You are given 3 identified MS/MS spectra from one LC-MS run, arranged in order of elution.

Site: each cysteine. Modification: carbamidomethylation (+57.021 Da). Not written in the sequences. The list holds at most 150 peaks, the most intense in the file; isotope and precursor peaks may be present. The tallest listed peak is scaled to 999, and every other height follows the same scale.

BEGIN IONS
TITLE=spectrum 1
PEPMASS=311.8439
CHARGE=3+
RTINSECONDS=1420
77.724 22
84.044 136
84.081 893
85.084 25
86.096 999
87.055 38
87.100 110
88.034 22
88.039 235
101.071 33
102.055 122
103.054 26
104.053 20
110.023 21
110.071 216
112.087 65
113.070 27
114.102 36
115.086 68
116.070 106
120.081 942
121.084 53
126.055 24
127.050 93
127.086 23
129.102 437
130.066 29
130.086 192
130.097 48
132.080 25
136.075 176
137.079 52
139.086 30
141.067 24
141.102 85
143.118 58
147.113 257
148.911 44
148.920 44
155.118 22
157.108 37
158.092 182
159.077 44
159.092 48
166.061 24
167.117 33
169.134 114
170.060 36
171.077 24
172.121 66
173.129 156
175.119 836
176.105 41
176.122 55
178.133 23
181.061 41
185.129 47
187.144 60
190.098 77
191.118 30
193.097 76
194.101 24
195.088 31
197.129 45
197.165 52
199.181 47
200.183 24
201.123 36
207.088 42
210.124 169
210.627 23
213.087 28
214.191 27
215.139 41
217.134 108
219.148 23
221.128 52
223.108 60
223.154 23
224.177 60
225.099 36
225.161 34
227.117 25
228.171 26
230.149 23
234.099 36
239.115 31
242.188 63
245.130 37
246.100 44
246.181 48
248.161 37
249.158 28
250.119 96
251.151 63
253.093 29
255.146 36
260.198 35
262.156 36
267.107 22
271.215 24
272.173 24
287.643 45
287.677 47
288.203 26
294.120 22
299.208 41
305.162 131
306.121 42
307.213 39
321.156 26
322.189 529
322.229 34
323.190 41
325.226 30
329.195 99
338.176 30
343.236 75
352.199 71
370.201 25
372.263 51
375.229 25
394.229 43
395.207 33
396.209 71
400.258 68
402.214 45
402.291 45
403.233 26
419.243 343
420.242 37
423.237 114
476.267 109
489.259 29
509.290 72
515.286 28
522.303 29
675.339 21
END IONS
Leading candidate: KLTGDPFR (99%)
Precursor error: +2.0 ppm; Share of listed intensity explained: 54%; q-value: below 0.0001; Protein: RNA recognition motif-containing protein (TGME49_205180, A0A125YJ39)
Annotated peaks:
- 175.119: y1
- 322.189: y2
- 419.243: y3
- 210.124: y3^2+
- 242.188: b2
- 343.236: b3
- 172.121: b3^2+
- 400.258: b4
- 515.286: b5
- 157.108: y1-H2O
- 158.092: y1-NH3
- 305.162: y2-NH3
- 402.214: y3-NH3
- 224.177: b2-H2O
- 225.161: b2-NH3
- 325.226: b3-H2O
- 214.191: a2
- 372.263: a4
- 141.067: int. TG-H2O
- 159.077: int. TG
- 187.144: int. LT-CO
- 197.129: int. LT-H2O
- 213.087: int. DP
- 215.139: int. LT
- 217.134: int. PF-CO
- 245.130: int. PF
- 84.081: Imm-K-NH3
- 86.096: Imm-L/I
- 88.039: Imm-D
- 112.087: Imm-R-NH3
- 120.081: Imm-F
- 85.084: Imm-K-NH3 isotope
- 87.100: Imm-L/I isotope
- 121.084: Imm-F isotope
- 176.122: y1 isotope
- 210.627: y3^2+ isotope
- 323.190: y2 isotope
- 420.242: y3 isotope

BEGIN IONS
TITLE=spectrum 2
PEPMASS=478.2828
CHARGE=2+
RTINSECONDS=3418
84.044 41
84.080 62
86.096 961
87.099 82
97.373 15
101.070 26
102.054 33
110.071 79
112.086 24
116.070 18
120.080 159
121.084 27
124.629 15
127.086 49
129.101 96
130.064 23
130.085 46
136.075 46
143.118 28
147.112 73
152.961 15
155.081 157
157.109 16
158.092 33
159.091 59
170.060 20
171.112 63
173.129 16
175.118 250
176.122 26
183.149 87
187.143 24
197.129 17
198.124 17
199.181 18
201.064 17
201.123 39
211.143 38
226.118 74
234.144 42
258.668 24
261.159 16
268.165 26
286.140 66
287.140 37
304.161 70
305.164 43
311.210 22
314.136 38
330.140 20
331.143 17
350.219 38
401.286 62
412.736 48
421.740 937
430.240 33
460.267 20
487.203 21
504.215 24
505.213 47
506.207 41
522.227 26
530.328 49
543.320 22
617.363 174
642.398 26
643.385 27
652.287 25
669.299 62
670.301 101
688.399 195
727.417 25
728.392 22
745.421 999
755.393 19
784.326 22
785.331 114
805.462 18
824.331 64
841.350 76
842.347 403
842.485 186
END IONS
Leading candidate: LPGASELLR (99%)
Precursor error: +1.3 ppm; Share of listed intensity explained: 61%; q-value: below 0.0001; Protein: Uncharacterized protein (TGME49_312420, S8EY22)
Annotated peaks:
- 175.118: y1
- 401.286: y3
- 530.328: y4
- 617.363: y5
- 688.399: y6
- 745.421: y7
- 421.740: y8^2+
- 211.143: b2
- 268.165: b3
- 157.109: y1-H2O
- 158.092: y1-NH3
- 727.417: y7-H2O
- 728.392: y7-NH3
- 412.736: y8-H2O^2+
- 183.149: a2
- 127.086: int. PG-CO
- 155.081: int. PG
- 226.118: int. PGA
- 84.044: Imm-E-H2O
- 86.096: Imm-L/I
- 102.054: Imm-E
- 112.086: Imm-R-NH3
- 87.099: Imm-L/I isotope
- 176.122: y1 isotope

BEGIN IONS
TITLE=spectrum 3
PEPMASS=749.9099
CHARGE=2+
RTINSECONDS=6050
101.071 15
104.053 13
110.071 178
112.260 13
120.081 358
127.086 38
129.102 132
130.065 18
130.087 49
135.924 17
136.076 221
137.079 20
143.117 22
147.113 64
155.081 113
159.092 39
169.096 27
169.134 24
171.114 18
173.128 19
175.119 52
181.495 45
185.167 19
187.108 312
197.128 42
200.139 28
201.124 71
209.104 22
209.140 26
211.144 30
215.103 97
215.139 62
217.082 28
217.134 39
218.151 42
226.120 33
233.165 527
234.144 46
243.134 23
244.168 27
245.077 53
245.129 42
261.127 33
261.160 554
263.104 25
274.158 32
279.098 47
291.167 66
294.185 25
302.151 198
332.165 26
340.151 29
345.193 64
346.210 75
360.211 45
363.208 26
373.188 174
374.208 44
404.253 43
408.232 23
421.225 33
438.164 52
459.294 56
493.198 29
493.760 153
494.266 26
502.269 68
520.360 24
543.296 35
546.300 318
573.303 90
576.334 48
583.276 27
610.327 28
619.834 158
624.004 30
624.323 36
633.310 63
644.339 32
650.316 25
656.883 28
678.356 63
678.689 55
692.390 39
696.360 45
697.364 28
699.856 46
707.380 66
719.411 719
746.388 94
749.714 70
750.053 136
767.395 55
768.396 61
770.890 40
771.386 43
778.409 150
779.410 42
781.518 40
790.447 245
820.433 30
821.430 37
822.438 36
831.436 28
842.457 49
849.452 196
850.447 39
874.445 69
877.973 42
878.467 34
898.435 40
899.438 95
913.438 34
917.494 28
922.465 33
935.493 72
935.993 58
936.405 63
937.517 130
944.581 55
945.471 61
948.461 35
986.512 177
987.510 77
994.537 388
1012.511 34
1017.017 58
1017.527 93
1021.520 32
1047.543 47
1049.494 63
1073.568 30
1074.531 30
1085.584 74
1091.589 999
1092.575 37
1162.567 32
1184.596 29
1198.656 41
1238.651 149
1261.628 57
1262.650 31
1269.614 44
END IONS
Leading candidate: IFFPGFAPYLQAK (99%)
Precursor error: +2.2 ppm; Share of listed intensity explained: 53%; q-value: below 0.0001; Protein: Mitochondrial pyruvate carrier (TGME49_204370, A0A125YZA0)
Annotated peaks:
- 147.113: y1
- 218.151: y2
- 346.210: y3
- 459.294: y4
- 719.411: y6
- 360.211: y6^2+
- 790.447: y7
- 937.517: y8
- 994.537: y9
- 1091.589: y10
- 546.300: y10^2+
- 1238.651: y11
- 619.834: y11^2+
- 261.160: b2
- 408.232: b3
- 129.102: y1-H2O
- 130.087: y1-NH3
- 200.139: y2-H2O
- 201.124: y2-NH3
- 233.165: a2
- 127.086: int. PG-CO
- 155.081: int. PG
- 169.096: int. AP
- 217.134: int. FP-CO
- 245.129: int. FP
- 302.151: int. FPG
- 373.188: int. PGFA
- 374.208: int. PYL
- 502.269: int. PYLQ
- 573.303: int. PYLQA
- 633.310: int. PGFAPY
- 101.071: Imm-Q
- 120.081: Imm-F
- 136.076: Imm-Y
- 137.079: Imm-Y isotope
Likely interfering peptide: DVYDADKELLVHAAMTALGSK [z=3] - b2 215.103, y2 234.144, y3 291.167, y4 404.253, b4 493.198, y6 576.334, y7 707.380, y8 778.409, y9 849.452, y10 986.512, y11 1085.584, b10 1162.567, b11 1261.628

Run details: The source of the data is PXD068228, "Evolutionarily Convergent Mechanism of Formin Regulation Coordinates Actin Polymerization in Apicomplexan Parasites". Species sampled: Toxoplasma gondii ME49. Conditions of this sample: strain: ME49; extract: in-gel tryptic digest. Proteolytic enzyme: trypsin. The spectra were recorded on Orbitrap Eclipse.